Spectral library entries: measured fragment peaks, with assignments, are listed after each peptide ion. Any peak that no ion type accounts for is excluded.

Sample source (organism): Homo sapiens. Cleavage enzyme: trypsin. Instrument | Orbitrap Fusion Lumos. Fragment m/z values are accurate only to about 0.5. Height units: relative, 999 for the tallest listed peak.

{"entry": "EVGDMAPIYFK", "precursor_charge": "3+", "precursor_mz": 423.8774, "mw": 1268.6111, "productMz": [147.10,201.12,286.09,384.14,401.17,402.16,520.92,738.29,869.35], "i": [42,401,35,114,999,197,318,52,34], "assignment": ["y(1)","a(2)","b(3)","b(4)-NH3","b(4)","b(4) M+1","y(9)(2+)","y(6)","y(7)"]}
Posterior probability: 90%